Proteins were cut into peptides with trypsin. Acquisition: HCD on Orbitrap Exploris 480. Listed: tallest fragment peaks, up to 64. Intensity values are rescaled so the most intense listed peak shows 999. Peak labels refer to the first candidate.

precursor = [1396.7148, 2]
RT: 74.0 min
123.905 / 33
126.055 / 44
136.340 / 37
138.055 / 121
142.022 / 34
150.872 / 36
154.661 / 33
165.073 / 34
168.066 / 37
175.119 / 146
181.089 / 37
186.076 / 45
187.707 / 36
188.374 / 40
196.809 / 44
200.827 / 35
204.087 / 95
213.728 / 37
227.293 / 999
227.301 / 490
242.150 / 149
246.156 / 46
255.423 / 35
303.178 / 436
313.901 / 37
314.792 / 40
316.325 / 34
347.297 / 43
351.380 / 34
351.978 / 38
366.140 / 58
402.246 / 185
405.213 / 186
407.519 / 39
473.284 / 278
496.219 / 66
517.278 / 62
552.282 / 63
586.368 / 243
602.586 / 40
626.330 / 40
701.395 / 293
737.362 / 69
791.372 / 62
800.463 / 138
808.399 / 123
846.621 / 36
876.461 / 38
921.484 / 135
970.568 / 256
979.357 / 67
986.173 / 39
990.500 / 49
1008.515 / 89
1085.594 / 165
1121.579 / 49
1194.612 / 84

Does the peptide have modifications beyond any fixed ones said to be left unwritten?
No, nothing to report.

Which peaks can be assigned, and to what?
{"y1 +R": 175.12, "y2 +A": 246.16, "y3 +G": 303.18, "y4 +V": 402.25, "y5 +A": 473.28, "y6 +L": 586.37, "y7 +D": 701.40, "y8 +V": 800.46, "y10 +GL": 970.57, "y11 +D": 1085.59, "y24^2": 1194.61, "b2 +LQ": 242.15, "b3 +Y": 405.21, "b4 +F": 552.28, "b6 +GQ": 737.36, "b7 +A": 808.40, "b8 +L": 921.48, "b9 +S": 1008.52, "b7-17": 791.37, "b9-18": 990.50, "internal-QYFG": 496.22}

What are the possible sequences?
LQYFGQALSGGQDLTQDGLVDLAVGAR, probability 99%